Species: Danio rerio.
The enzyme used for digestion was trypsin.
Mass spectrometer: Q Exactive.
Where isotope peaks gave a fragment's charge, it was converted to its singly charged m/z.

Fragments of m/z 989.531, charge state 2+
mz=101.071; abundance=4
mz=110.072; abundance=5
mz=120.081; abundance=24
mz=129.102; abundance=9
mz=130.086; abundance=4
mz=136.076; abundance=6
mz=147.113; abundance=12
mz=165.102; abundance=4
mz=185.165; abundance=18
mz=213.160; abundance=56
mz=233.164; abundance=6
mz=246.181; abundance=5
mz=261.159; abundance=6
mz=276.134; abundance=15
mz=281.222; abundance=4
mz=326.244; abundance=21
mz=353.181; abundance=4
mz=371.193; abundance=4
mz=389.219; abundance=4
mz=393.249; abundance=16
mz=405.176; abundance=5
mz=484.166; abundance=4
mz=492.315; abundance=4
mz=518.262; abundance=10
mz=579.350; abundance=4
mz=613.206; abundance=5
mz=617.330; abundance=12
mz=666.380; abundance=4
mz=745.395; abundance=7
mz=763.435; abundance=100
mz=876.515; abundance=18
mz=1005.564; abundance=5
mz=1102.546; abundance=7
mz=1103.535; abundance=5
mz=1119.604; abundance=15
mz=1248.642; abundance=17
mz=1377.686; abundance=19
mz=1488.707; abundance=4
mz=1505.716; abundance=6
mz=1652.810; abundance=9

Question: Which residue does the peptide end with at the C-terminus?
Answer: K, lysine.

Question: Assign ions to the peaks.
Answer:
101.071: imm(Q)
120.081: imm(F)
129.102: y1-H2O
130.086: y1-NH3
147.113: y1
185.165: a2
213.160: b2
233.164: internal IF-CO
246.181: y2
261.159: internal IF
276.134: internal FQ
326.244: b3
371.193: internal PSSV
389.219: internal IFQ
393.249: y3
405.176: internal FQE
492.315: y4
518.262: internal IFQE
579.350: y5
617.330: internal PSSVFV
666.380: y6
763.435: y7
876.515: y8
1005.564: y9
1102.546: b9
1119.604: y10
1248.642: y11
1377.686: y12
1488.707: y13-NH3
1652.810: y14

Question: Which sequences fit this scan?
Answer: VLIFQEENEIPSSVFVK (prob. 0.99)

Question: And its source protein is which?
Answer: Caveolae-associated protein 2b (cavin2b, F1R665), residues 182 to 198.

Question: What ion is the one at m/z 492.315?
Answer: m/z 492.315 corresponds to y4, i.e. the last 4 residues (VFVK), charge 1+.

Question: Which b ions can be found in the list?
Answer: b2, b3 and b9.

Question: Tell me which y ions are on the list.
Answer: y1, y2, y3, y4, y5, y6, y7, y8, y9, y10, y11, y12 and y14.